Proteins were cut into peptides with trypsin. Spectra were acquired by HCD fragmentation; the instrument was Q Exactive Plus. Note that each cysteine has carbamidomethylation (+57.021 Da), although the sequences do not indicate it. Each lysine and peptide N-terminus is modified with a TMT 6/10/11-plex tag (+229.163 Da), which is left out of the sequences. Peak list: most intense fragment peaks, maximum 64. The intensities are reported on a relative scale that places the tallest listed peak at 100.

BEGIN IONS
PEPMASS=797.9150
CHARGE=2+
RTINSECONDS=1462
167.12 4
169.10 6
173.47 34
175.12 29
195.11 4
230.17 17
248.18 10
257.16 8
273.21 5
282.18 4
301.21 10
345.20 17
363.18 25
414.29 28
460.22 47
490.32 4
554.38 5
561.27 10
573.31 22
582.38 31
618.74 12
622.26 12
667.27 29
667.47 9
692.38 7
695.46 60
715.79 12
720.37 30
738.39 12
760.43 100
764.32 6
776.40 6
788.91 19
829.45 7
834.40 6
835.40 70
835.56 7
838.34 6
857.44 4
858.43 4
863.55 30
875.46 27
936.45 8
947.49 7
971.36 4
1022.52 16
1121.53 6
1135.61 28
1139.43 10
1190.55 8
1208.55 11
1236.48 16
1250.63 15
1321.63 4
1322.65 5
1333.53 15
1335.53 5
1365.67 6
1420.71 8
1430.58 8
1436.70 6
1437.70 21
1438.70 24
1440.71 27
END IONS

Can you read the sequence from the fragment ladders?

With a charge of 2+, the precursor at m/z 797.9150 amounts to 1593.815 Da as a neutral molecule.

y ladder, read from the C-terminal end, beginning with water plus a proton (19.018):
y1 175.12: +156.10 = R
y ion 760.43: +585.31 = an unresolved gap
y ion 875.46: +115.03 = a gap consistent with D
y ion 1022.52: +147.06 = F
y ion 1135.61: +113.09 = L/I
y ion 1250.63: +115.02 = D
The last y ion falls 344.19 short of MH+, which corresponds to D with the terminal +229.16

With a proton (1.007) as the starting point, the b ladder from the N-terminus reads:
b1 345.20: +344.19 = D with the terminal +229.16
b2 460.22: +115.02 = D
b3 573.31: +113.09 = L/I
b4 720.37: +147.06 = F
b5 835.40: +115.03 = a gap consistent with D
b6 936.45: +101.05 = T
b8 1121.53: +185.08 = possibly A + N, or G + Q (order not shown)
b9 1208.55: +87.02 = S
b11 1420.71: +212.16 = possibly L/I + V (order not shown)
Remaining mass between the last b ion and MH+ - H2O: 156.10 = R

What the steps support is DDLF(115.03 Da)T(185.08 Da)S(212.16 Da)R; they leave the rest open. Each L may be isoleucine.

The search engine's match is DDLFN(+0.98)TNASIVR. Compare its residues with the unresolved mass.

N(+0.98) weighs 115.027, for the gap of 115.03.
NA weighs 185.080, for the gap of 185.08.
IV weighs 212.152, for the gap of 212.16.
The whole peptide comes to 1593.820 Da, against 1593.815 measured.

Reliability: 0.99
Fragment assignments:
  175.12 y1
  230.17 tag ion
  257.16 y2-NH3
  345.20 b1
  460.22 b2
  573.31 b3
  692.38 a4
  720.37 b4
  760.43 y7
  788.91 prec-H2O^2
  835.40 b5
  857.44 y8-H2O
  858.43 y8-NH3
  875.46 y8
  936.45 b6
  1022.52 y9
  1121.53 b8
  1135.61 y10
  1190.55 b9-H2O
  1208.55 b9
  1250.63 y11
  1420.71 b11